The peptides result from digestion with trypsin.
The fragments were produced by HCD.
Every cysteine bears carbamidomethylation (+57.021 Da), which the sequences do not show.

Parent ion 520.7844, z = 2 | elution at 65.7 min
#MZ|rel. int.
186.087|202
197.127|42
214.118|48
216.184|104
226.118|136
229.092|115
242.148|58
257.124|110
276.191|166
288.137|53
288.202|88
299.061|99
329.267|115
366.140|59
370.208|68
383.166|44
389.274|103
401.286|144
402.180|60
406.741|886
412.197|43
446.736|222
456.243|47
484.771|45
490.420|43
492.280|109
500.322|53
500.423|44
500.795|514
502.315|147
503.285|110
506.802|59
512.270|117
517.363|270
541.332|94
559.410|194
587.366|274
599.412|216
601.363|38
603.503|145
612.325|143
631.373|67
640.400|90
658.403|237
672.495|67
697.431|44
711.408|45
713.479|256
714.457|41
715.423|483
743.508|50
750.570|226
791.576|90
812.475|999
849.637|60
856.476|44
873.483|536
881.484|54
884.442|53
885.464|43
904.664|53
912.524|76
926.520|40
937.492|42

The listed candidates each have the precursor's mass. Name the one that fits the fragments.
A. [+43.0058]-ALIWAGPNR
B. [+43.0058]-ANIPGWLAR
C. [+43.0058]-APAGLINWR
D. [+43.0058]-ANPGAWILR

D
Matches (b and y ions) = 1 for A, 4 for B, 1 for C and 10 for D.

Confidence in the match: 99%
Ion assignments: 226.118 internal-PGA, 229.092 b2, 288.202 y2, 366.140 b4-NH3, 383.166 b4, 401.286 y3, 406.741 y7++, 412.197 internal-PGAW, 512.270 precursor-NH3++, 587.366 y4, 658.403 y5, 715.423 y6, 812.475 y7, 926.520 y8